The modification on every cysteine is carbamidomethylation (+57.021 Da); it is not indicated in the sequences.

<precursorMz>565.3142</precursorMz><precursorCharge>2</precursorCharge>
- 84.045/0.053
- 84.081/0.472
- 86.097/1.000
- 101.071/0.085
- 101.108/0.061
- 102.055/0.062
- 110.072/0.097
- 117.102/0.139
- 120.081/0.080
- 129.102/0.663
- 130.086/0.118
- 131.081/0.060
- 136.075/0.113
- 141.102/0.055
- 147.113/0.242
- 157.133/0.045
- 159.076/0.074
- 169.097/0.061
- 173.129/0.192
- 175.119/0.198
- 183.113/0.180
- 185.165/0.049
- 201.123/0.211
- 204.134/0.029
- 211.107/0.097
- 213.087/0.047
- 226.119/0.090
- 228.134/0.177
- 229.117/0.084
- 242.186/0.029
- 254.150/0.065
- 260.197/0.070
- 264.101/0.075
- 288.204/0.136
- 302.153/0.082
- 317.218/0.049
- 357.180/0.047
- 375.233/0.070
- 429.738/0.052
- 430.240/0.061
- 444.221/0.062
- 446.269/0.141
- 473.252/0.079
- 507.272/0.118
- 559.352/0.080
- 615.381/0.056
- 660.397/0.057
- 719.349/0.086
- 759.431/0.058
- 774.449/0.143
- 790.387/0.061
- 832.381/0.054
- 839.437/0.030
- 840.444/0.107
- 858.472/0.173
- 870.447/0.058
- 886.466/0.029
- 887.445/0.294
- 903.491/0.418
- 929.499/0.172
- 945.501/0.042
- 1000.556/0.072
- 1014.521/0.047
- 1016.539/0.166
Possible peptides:
  LSAN(deam)QQNILK (possible)
  LSANQ(deam)QNILK (possible)
Too few site-determining ions to place the modification firmly.
Measured neutral mass: 1128.614 Da
Peak labels for the leading candidate:
- 84.045/0.053 "imm Q-NH3"
- 84.081/0.472 "imm K-NH3"
- 86.097/1.000 "imm L/I"
- 101.071/0.085 "imm Q"
- 101.108/0.061 "imm K"
- 102.055/0.062 "none"
- 110.072/0.097 "none"
- 117.102/0.139 "none"
- 120.081/0.080 "none"
- 129.102/0.663 "y1-H2O"
- 130.086/0.118 "y1-NH3"
- 131.081/0.060 "none"
- 136.075/0.113 "none"
- 141.102/0.055 "none"
- 147.113/0.242 "y1"
- 157.133/0.045 "none"
- 159.076/0.074 "none"
- 169.097/0.061 "none"
- 173.129/0.192 "a2"
- 175.119/0.198 "none"
- 183.113/0.180 "b2-H2O"
- 185.165/0.049 "none"
- 201.123/0.211 "b2"
- 204.134/0.029 "none"
- 211.107/0.097 "none"
- 213.087/0.047 "none"
- 226.119/0.090 "none"
- 228.134/0.177 "none"
- 229.117/0.084 "none"
- 242.186/0.029 "y2-H2O"
- 254.150/0.065 "b3-H2O"
- 260.197/0.070 "y2"
- 264.101/0.075 "none"
- 288.204/0.136 "none"
- 302.153/0.082 "none"
- 317.218/0.049 "none"
- 357.180/0.047 "none"
- 375.233/0.070 "none"
- 429.738/0.052 "y7++"
- 430.240/0.061 "none"
- 444.221/0.062 "none"
- 446.269/0.141 "none"
- 473.252/0.079 "none"
- 507.272/0.118 "none"
- 559.352/0.080 "none"
- 615.381/0.056 "y5"
- 660.397/0.057 "none"
- 719.349/0.086 "none"
- 759.431/0.058 "none"
- 774.449/0.143 "none"
- 790.387/0.061 "none"
- 832.381/0.054 "none"
- 839.437/0.030 "none"
- 840.444/0.107 "none"
- 858.472/0.173 "y7"
- 870.447/0.058 "none"
- 886.466/0.029 "none"
- 887.445/0.294 "none"
- 903.491/0.418 "none"
- 929.499/0.172 "y8"
- 945.501/0.042 "none"
- 1000.556/0.072 "none"
- 1014.521/0.047 "none"
- 1016.539/0.166 "y9"

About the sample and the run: Material from Homo sapiens was analysed. Experimental condition: run type: fraction series; strain: MHCC97H; material: cells; health: hepatocellular carcinoma; method: Q Exactive, data-dependent LC-MS/MS; fraction: fraction 1. Method used for fragmentation: HCD.